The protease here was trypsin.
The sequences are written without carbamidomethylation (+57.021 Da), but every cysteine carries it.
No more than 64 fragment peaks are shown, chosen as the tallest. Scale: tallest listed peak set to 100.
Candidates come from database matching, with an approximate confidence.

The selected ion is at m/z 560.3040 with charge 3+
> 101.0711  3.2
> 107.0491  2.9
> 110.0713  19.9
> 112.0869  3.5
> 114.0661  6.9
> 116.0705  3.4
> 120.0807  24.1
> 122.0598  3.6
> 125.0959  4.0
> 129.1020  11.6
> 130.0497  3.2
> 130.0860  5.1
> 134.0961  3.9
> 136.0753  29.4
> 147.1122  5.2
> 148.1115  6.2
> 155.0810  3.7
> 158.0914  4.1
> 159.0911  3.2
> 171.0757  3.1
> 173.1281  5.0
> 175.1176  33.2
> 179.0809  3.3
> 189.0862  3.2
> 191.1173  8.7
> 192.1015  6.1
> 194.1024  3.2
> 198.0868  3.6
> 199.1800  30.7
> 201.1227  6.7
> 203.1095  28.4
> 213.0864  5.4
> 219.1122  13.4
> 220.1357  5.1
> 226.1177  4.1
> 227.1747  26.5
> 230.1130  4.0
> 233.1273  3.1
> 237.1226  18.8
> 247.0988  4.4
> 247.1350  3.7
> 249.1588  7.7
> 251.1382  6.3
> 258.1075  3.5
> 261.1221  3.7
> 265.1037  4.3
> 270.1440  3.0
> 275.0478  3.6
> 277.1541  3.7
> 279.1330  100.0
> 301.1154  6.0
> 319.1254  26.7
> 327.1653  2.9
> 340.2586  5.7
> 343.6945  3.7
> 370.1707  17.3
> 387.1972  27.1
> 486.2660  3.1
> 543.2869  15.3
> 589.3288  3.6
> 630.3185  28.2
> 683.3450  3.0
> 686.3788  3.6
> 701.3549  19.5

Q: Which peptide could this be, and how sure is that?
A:
#1 LLIYSTSSLASGVPDR, 99%

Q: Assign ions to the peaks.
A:
y1	175.1176
y3	387.1972
y3 2+	194.1024
y4	486.2660
y5	543.2869
y6	630.3185
y7	701.3549
b2	227.1747
b3	340.2586
y1-NH3	158.0914
y3-NH3	370.1707
y7-H2O	683.3450
a2	199.1800
immonium R-NH3	112.0869
immonium Y	136.0753

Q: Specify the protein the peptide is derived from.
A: Ig-like domain-containing protein (ENSRNOG00000070183, A0A8I6A0D4), residues 65 to 80.

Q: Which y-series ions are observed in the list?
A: y1, y3, y4, y5, y6 and y7.

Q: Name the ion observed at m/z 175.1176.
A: m/z 175.1176 is identified as y1, representing the last residue (R), charge 1+.